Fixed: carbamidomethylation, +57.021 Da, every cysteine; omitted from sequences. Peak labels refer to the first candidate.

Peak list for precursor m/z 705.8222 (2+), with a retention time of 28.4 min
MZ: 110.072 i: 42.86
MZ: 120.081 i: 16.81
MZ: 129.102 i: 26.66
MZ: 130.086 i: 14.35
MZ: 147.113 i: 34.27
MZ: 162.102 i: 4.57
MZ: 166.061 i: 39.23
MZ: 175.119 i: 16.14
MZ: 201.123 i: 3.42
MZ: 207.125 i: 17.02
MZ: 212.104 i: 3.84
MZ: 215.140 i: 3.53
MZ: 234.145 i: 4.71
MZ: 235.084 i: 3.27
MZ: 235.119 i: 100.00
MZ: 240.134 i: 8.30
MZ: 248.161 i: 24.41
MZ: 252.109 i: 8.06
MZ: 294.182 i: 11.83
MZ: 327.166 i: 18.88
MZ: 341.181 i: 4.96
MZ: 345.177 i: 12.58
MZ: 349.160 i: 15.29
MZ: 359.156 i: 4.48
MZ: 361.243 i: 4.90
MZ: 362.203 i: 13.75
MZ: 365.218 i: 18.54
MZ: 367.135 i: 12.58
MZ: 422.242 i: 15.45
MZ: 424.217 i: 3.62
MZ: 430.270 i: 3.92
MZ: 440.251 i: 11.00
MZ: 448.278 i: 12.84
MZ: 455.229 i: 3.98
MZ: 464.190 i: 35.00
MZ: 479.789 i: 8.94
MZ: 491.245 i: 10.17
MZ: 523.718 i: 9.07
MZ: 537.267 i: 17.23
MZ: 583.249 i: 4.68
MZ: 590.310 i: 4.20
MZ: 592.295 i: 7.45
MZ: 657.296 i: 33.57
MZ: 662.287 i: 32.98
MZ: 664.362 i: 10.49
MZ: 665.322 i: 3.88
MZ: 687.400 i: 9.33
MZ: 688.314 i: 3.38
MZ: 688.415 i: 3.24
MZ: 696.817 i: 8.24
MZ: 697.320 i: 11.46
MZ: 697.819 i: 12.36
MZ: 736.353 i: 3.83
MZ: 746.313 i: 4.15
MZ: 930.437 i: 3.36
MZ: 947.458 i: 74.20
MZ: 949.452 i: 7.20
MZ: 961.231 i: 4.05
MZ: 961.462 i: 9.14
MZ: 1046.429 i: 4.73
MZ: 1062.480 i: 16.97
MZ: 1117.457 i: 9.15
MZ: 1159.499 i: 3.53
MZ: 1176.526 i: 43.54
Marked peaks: 110.072 -> imm H | 120.081 -> imm F | 129.102 -> y1-H2O | 130.086 -> y1-NH3 | 147.113 -> y1 | 207.125 -> a2 | 212.104 -> int PN | 235.119 -> b2 | 252.109 -> int HN | 294.182 -> y2 | 349.160 -> b3 | 365.218 -> y3 | 367.135 -> int HND | 464.190 -> b4 | 523.718 -> b10++ | 537.267 -> y5 | 583.249 -> int PNAQGD | 657.296 -> y12++ | 665.322 -> y6 | 696.817 -> parent-H2O++ | 697.320 -> parent-H2O++ isotope | 697.819 -> parent-H2O++ 2nd isotope | 930.437 -> y9-NH3 | 947.458 -> y9 | 1046.429 -> b10 | 1062.480 -> y10 | 1117.457 -> b11 | 1159.499 -> y11-NH3 | 1176.526 -> y11
Candidate peptides: {"PHNDPNAQGDAFK": 0.99}
Formula: C60H87N19O21
Backbone bonds with an ion: 9 of 12
Source protein: U1 small nuclear ribonucleoprotein 70 kDa (SNRNP70, P08621)
Location: 91-103
Measured neutral mass: 1409.630 Da

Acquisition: This one is from Homo sapiens. Recorded for this sample: material: cell line; strain: A2780. The spectra were recorded with HCD fragmentation.